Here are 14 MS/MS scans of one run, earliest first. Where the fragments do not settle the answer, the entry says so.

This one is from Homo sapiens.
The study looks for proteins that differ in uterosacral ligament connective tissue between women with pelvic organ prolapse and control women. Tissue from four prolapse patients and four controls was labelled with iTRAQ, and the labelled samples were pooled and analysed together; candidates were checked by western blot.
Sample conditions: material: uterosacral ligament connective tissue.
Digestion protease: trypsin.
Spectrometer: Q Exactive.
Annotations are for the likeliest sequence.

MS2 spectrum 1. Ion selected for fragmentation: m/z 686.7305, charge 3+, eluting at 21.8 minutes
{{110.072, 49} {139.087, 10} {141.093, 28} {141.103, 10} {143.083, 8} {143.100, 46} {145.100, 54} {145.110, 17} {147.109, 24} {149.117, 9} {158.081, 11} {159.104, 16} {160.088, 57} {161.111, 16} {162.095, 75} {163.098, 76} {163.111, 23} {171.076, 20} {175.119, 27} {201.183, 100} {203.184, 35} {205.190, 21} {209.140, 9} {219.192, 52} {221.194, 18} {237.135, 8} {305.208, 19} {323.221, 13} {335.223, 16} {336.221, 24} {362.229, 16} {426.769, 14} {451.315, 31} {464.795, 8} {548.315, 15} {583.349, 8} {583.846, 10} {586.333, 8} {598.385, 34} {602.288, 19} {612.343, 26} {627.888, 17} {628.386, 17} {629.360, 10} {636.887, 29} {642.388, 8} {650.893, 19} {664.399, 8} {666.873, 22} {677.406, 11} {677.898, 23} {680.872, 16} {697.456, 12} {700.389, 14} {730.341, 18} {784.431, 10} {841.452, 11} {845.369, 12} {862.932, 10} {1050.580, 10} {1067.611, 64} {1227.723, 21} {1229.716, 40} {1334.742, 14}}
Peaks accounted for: y1 +K(+304.21) = 451.315; y2 +F = 598.385; y3 +V = 697.456; b2 2+ +(+304.21)-K(+304.21)D = 426.769; b4 2+ +NE = 548.315; b5 2+ +Q = 612.343; b6 2+ +H = 680.872; imm(H) = 110.072
Best hit: (+304.21)-K(+304.21)DNEQHVFK(+304.21) via the M+1 peak (prob. 80%)

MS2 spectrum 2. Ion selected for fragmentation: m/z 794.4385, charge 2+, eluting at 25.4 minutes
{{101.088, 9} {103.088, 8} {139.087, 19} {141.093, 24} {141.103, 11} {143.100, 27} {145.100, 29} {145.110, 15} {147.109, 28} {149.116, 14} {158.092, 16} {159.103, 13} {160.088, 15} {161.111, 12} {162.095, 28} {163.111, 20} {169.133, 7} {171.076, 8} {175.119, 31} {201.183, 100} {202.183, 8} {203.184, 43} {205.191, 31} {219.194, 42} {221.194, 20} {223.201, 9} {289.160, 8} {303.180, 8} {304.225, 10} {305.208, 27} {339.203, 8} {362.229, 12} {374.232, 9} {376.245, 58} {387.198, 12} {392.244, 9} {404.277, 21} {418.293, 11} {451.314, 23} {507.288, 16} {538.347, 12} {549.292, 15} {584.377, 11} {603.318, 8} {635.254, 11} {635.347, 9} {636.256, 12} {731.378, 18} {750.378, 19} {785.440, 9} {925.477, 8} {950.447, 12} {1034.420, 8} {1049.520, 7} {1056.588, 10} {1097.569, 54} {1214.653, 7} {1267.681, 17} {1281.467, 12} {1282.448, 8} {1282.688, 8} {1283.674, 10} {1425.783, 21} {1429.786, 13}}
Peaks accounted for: y1 +K(+304.21) = 451.314; y2 +S = 538.347; b1 +(+304.21)-A = 376.245; b2 +M = 507.288; b3 +Q = 635.347; b4 +D = 750.378; b6 +AE = 950.447; b7 +V = 1049.520; cleaved tag = 305.208
Best hit: (+304.21)-AMQDAEVSK(+304.21) via the M+1 peak (prob. 90%)
Chemical formula: C53[13C]14H115N17[15N]2O22S
Bond coverage: 7 of 8

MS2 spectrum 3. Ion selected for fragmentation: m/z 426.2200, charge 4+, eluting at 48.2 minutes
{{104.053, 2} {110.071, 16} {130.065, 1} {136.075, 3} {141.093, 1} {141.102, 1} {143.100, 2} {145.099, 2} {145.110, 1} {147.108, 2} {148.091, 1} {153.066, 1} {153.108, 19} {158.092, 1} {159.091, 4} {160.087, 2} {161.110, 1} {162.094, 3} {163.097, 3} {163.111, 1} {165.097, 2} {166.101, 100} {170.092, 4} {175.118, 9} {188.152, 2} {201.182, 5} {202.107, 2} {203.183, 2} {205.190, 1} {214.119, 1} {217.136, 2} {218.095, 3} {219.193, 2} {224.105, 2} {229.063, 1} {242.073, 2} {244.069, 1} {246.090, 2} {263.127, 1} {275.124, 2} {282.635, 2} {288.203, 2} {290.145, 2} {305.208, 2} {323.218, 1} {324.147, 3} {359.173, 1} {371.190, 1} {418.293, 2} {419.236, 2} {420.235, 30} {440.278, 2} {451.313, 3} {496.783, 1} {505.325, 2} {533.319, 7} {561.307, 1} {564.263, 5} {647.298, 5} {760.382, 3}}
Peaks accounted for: y1 +R = 175.118; y2 +D = 290.145; y4 +HH = 564.263; y4 2+ = 282.635; b1 +(+304.21)-D = 420.235; b2 +I = 533.319; y1-NH3 = 158.092; y5-CH4SO = 647.298; y6-CH4SO = 760.382; a2 = 505.325; int NML = 359.173; imm(M) = 104.053; imm(H) = 110.071
Best hit: (+304.21)-DIVNMLM(+15.99)HHDR via the M+1 peak (prob. 55%); else (+304.21)-DIVNM(+15.99)LMHHDR via the M+1 peak (prob. 40%)
Too few site-determining ions to place the modification firmly.

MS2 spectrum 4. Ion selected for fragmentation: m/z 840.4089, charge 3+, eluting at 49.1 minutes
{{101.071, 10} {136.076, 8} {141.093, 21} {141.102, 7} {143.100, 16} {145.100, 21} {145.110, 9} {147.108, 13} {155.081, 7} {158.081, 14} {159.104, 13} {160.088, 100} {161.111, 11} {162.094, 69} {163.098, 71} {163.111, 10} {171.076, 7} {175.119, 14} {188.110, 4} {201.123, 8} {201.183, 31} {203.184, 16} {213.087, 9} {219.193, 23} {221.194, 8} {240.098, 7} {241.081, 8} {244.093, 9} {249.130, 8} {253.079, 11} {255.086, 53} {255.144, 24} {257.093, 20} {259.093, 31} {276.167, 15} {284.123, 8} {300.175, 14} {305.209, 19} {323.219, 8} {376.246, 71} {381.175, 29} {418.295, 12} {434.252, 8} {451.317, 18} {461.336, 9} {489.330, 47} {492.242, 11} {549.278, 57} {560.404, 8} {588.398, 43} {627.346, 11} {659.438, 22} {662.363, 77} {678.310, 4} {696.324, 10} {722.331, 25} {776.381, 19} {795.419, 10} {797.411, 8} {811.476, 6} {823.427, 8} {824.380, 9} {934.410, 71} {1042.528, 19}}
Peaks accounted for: y1 +R = 175.119; y2 +T = 276.167; y4 +SE = 492.242; y6 +TE = 722.331; y8 +PD = 934.410; b1 +(+304.21)-E = 434.252; b2 +D = 549.278; b3 +I = 662.363; b7 = 1042.528; int PAD = 284.123; int PPAD = 381.175; imm(Q) = 101.071
Best hit: (+304.21)-EDIPPADLSDQVPDTESETR via the M+1 peak (prob. 90%)
Chemical formula: C98[13C]7H168N27[15N]O43
Bond coverage: 9 of 19

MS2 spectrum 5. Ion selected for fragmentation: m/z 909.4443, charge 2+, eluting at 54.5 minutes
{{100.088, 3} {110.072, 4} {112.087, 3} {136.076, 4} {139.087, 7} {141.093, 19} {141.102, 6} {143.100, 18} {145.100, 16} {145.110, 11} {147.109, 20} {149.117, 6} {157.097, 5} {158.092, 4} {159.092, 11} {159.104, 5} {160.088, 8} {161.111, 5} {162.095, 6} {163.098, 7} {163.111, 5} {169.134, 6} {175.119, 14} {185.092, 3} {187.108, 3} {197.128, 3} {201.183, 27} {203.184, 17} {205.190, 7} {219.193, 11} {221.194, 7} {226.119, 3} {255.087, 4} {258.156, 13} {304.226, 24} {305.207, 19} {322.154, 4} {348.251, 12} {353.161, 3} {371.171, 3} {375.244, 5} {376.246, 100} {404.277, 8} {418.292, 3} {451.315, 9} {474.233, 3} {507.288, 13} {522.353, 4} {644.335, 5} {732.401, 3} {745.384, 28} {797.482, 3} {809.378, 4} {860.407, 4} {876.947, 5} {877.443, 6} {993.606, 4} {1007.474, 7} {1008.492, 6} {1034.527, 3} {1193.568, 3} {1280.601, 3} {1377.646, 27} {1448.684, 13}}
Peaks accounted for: y1 +R = 175.119; y2 +M(+15.99) = 322.154; y7 = 809.378; b1 +(+304.21)-A = 376.246; b6 = 1008.492; y1-NH3 = 158.092; y2-CH4SO = 258.156; y6-CH4SO = 644.335; y7-CH4SO = 745.384; y8-CH4SO = 860.407; y9-CH4SO = 1007.474; y12-CH4SO = 1377.646; a1 = 348.251; prec-CH4SO 2+ = 876.947; int PSW-H2O = 353.161; int PSW = 371.171; imm(R-NH3) = 112.087; imm(W) = 159.092; prec-CH4SO 2+ M+1 = 877.443
Best hit: (+304.21)-APSWFDTGLSEM(+15.99)R via the M+1 peak (prob. 45%)

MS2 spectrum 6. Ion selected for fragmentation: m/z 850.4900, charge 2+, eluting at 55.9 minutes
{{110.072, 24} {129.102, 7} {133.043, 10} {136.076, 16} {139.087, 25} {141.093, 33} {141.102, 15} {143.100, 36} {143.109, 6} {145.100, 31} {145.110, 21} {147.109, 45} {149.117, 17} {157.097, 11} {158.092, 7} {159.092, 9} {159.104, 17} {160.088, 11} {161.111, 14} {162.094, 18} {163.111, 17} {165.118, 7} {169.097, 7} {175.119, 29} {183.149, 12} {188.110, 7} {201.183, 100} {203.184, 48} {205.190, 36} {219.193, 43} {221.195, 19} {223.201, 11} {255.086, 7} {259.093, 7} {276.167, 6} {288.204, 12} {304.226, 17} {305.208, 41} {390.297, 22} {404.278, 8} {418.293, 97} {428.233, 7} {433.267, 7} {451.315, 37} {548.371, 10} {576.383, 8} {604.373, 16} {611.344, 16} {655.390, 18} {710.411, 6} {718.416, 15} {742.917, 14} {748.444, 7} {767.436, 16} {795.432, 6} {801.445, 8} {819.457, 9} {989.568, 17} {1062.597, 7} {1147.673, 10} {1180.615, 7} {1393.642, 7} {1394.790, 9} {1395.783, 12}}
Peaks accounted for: y1 +K(+304.21) = 451.315; y2 +C(+57.02) = 611.344; y3 +V = 710.411; y4 +G = 767.436; b1 +(+304.21)-L = 418.293; b2 +W = 604.373; b3 +N = 718.416; b4 +T = 819.457; b6 +LG = 989.568; b4-H2O = 801.445; a1 = 390.297; a2 = 576.383; imm(C(cam)) = 133.043; imm(W) = 159.092; cleaved tag = 305.208
Best hit: (+304.21)-LWNTLGVC(+57.02)K(+304.21) via the M+1 peak (prob. 99%)
Chemical formula: C63[13C]14H127N19[15N]2O19S
Bond coverage: 8 of 8

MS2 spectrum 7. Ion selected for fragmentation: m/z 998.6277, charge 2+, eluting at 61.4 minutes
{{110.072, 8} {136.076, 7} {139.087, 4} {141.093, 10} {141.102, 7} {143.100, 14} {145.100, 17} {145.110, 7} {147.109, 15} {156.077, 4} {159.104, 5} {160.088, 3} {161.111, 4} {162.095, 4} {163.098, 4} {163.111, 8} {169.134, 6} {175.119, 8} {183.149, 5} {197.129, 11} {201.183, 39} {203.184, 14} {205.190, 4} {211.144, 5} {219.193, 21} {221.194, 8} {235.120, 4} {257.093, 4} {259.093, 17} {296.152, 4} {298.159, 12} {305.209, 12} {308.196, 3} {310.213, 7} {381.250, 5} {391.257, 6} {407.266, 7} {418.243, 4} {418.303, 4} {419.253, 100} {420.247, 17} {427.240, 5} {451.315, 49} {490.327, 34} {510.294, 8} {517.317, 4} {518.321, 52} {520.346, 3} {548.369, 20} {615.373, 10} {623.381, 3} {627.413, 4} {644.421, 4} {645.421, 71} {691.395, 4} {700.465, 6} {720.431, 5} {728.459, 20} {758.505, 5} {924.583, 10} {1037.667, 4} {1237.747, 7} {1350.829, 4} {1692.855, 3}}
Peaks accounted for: y1 +K(+304.21) = 451.315; y2 +P = 548.369; y3 +P = 645.421; y4 +L = 758.505; b1 +(+304.21)-N = 419.253; b2 +V = 518.321; b3 +P = 615.373; b4 +L = 728.459; b6 +PV = 924.583; b7 +I = 1037.667; b9 +AE = 1237.747; b10 +L = 1350.829; y3-H2O = 627.413; a1 = 391.257; a2 = 490.327; a4 = 700.465; int VP-CO = 169.134; int PL-CO = 183.149; int VP = 197.129; int PL = 211.144; int PLP = 308.196; int VPL = 310.213; int PVIA = 381.250; int VPLP = 407.266; int PVIAE = 510.294; int PLPVI = 520.346; cleaved tag = 305.209
Best hit: (+304.21)-NVPLPVIAELPPK(+304.21) via the M+1 peak (prob. 99%)
Chemical formula: C80[13C]14H159N21[15N]2O23
Bond coverage: 10 of 12

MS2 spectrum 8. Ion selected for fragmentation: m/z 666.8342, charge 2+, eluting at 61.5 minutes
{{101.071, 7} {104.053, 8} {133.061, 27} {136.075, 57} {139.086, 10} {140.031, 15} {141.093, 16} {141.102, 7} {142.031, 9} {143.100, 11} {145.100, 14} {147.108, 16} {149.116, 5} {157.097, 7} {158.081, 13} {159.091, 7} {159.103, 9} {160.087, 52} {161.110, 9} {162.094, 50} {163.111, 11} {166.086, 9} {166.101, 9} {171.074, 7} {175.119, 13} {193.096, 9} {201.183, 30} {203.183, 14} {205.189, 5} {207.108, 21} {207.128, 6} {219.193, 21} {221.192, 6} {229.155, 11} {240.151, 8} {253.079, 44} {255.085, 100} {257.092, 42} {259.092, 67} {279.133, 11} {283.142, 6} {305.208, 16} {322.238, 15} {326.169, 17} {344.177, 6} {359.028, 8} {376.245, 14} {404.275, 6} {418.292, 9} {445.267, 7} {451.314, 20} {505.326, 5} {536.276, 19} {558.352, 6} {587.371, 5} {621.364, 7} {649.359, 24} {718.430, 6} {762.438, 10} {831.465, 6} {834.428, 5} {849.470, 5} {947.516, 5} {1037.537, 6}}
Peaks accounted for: y1 +N = 133.061; b1 +(+304.21)-A = 376.245; b2 +C(+57.02) = 536.276; b3 +L = 649.359; b4 +I = 762.438; b5 +S = 849.470; b7 +MG = 1037.537; b5-H2O = 831.465; a3 = 621.364; imm(M) = 104.053; imm(Y) = 136.075; cleaved tag = 305.208
Best hit: (+304.21)-AC(+57.02)LISMGYN (prob. 85%)
Chemical formula: C50[13C]7H93N14[15N]O17S2
Mass error: +1.3 ppm
Bond coverage: 7 of 8

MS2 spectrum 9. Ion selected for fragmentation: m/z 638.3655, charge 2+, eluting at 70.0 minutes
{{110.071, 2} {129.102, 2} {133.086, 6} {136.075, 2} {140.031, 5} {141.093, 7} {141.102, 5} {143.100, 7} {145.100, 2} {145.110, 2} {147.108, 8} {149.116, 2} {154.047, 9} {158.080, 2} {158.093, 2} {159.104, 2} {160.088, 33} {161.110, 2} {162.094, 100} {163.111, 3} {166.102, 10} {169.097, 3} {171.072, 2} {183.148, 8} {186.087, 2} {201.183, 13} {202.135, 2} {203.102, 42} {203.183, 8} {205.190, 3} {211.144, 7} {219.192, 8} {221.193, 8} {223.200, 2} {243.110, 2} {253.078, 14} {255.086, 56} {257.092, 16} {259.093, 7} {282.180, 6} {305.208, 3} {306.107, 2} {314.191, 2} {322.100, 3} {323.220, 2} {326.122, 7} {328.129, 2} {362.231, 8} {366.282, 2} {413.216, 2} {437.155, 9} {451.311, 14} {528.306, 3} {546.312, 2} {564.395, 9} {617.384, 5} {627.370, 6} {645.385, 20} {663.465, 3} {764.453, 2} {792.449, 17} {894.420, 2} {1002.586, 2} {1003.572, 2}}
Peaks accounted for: y2 +PS = 203.102; b1 +(+304.21)-G = 362.231; b3 +PS = 546.312; b4 +V = 645.385; b5 +F = 792.449; b7 +PL = 1002.586; b3-H2O = 528.306; b4-H2O = 627.370; a4 = 617.384; a5 = 764.453; cleaved tag = 305.208
Best hit: (+304.21)-GPSVFPLAPS (prob. 99%)
Chemical formula: C53[13C]7H94N13[15N]O16
Mass error: -1.0 ppm
Bond coverage: 6 of 9

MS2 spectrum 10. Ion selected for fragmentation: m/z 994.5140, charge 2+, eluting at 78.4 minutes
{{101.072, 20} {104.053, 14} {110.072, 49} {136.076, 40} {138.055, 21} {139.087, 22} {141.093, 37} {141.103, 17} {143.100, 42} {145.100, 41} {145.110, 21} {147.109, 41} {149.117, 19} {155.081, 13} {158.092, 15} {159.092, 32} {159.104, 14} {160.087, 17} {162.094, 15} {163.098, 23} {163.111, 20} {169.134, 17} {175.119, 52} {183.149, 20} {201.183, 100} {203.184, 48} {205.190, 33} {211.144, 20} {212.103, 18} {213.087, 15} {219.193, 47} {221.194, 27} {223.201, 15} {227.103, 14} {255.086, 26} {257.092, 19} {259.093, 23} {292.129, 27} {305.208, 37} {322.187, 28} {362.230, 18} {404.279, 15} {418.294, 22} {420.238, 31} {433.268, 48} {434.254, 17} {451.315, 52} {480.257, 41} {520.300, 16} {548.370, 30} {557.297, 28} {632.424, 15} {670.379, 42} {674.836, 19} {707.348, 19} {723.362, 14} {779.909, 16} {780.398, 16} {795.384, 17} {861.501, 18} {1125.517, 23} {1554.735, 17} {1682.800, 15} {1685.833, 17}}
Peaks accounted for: y1 +R = 175.119; y2 +F = 322.187; y6 = 795.384; y9 +MAQ = 1125.517; b1 +(+304.21)-Q = 433.268; b2 +S = 520.300; b5 +LLD = 861.501; y1-NH3 = 158.092; imm(Q) = 101.072; imm(M) = 104.053; imm(W) = 159.092
Best hit: (+304.21)-QSLLDMAQTWGEFR via the M+2 peak (prob. 70%)

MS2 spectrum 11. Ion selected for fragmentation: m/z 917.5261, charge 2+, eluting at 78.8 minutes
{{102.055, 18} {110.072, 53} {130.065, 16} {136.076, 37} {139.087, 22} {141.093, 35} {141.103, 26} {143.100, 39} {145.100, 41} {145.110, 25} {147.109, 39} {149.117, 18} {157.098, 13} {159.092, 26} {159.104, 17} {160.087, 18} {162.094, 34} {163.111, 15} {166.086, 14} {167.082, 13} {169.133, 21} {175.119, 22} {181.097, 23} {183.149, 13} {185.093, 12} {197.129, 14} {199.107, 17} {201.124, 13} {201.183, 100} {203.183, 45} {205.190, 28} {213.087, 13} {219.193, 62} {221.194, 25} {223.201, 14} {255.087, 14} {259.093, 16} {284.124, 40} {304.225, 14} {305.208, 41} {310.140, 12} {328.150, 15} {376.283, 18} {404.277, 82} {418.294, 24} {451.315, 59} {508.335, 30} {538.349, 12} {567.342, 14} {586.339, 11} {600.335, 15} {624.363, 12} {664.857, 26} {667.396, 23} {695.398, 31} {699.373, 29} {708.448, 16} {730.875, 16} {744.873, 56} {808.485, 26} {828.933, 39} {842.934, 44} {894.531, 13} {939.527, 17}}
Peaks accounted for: y1 +K(+304.21) = 451.315; y2 +G = 508.335; y4 +SL = 708.448; y5 +W = 894.531; b1 +(+304.21)-V = 404.277; b2 +Y = 567.342; b3 +G = 624.363; b4 +A = 695.398; b5 +L = 808.485; b6 +M = 939.527; a1 = 376.283; imm(Y) = 136.076; imm(W) = 159.092; cleaved tag = 305.208
Best hit: (+304.21)-VYGALMWSLGK(+304.21) via the M+1 peak (prob. 99%)
Chemical formula: C72[13C]14H137N19[15N]2O20S
Bond coverage: 9 of 10

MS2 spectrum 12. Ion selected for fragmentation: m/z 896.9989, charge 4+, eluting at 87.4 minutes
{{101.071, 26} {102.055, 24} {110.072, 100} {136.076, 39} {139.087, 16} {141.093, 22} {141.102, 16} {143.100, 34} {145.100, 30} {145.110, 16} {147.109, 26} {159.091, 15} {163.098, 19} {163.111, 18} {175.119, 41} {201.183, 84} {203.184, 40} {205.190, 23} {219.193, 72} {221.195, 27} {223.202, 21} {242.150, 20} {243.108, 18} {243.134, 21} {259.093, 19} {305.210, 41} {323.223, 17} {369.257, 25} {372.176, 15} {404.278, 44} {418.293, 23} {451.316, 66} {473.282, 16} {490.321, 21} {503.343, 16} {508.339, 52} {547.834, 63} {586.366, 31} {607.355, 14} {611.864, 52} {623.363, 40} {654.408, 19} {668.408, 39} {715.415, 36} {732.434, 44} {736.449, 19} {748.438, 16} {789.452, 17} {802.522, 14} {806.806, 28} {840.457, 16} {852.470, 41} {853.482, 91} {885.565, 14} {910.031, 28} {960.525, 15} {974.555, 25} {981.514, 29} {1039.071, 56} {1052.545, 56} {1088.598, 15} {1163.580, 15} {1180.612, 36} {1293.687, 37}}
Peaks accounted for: y1 +R = 175.119; y4 +NLA = 473.282; y5 +L = 586.366; y6 +E = 715.415; y7 +H = 852.470; y8 +E = 981.514; y9 +A = 1052.545; y10 +Q = 1180.612; y11 +L = 1293.687; b1 2+ +(+304.21)-K(+304.21) = 369.257; b3 2+ +LE = 490.321; b4 2+ +D = 547.834; b5 2+ +Q = 611.864; b6 2+ +L = 668.408; b7 2+ +Q = 732.434; b9 2+ +GG = 789.452; b10 2+ +Q = 853.482; b11 2+ +L = 910.031; b12 2+ +E = 974.555; b13 2+ +E = 1039.071; b14 2+ +V = 1088.598; y10-NH3 = 1163.580; int QL = 242.150; int QGG = 243.108; int LE = 243.134; int EE = 259.093; int LEE = 372.176; imm(Q) = 101.071; imm(E) = 102.055; imm(H) = 110.072; cleaved tag = 305.210
Best hit: (+304.21)-K(+304.21)LEDQLQGGQLEEVILQAEHELNLAR via the M+3 peak (prob. 99%)
Chemical formula: C142[13C]14H261N43[15N]2O50
Bond coverage: 21 of 25

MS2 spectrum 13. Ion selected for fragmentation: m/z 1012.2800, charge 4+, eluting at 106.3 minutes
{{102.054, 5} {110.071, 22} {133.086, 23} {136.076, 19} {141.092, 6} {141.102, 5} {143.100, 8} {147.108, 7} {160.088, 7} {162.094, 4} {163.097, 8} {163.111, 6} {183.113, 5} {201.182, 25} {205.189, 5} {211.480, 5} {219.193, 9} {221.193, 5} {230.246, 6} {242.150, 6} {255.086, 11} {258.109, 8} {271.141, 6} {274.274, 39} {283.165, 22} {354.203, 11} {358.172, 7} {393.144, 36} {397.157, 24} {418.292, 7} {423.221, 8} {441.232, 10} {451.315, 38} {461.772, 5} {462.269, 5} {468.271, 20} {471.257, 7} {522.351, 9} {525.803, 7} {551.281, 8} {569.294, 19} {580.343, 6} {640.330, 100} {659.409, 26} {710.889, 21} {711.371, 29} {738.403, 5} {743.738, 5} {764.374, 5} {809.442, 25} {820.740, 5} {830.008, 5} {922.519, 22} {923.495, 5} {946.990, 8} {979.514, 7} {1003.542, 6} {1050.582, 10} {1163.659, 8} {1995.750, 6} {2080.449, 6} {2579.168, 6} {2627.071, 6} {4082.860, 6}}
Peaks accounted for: y1 +K(+304.21) = 451.315; y2 +A = 522.351; y3 +H = 659.409; y14 2+ = 946.990; b4 = 738.403; b5 +A = 809.442; b6 +I = 922.519; b8 +GA = 1050.582; b9 +L = 1163.659; int AIG = 242.150; int QSAA = 358.172; imm(E) = 102.054; imm(H) = 110.071; imm(Y) = 136.076
Best hit: (+304.21)-FQSAAIGALQEASEAYLVGLFEDTNLC(+57.02)AIHAK(+304.21) (prob. 90%)
Chemical formula: C167[13C]14H285N45[15N]2O55S
Mass error: -4.2 ppm
Bond coverage: 9 of 31

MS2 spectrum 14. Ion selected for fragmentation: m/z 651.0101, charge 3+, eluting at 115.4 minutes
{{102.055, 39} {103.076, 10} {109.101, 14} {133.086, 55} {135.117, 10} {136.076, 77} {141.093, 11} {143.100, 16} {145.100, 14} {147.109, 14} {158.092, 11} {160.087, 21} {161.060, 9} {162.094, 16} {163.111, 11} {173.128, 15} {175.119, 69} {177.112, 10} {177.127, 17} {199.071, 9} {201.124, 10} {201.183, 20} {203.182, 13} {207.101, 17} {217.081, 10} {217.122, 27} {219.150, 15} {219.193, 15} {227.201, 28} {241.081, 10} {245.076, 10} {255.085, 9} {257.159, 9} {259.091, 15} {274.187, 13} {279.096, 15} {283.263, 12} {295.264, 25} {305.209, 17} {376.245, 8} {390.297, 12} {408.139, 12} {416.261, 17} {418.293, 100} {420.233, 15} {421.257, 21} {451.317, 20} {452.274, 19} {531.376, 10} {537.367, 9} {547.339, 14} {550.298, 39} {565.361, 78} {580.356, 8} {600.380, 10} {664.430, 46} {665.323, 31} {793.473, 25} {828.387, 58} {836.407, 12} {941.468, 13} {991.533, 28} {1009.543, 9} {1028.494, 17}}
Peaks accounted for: y1 +R = 175.119; y2 +V = 274.187; y3 +F = 421.257; y4 +E = 550.298; y5 +D = 665.323; y6 +Y = 828.387; y7 +I = 941.468; y8 +S = 1028.494; b1 +(+304.21)-I = 418.293; b2 +F = 565.361; b3 +V = 664.430; b4 +E = 793.473; b6 +ES = 1009.543; y1-NH3 = 158.092; y2-NH3 = 257.159; b6-H2O = 991.533; a1 = 390.297; a2 = 537.367; int SI-CO = 173.128; int ES-H2O = 199.071; int SI = 201.124; int ES = 217.081; int EE-H2O = 241.081; int DE = 245.076; int EE = 259.091; int YD = 279.096; int YDE = 408.139; imm(E) = 102.055; imm(Y) = 136.076; cleaved tag = 305.209
Best hit: (+304.21)-IFVEESIYDEFVR via the M+1 peak (prob. 99%)
Chemical formula: C84[13C]7H136N19[15N]O27
Bond coverage: 12 of 12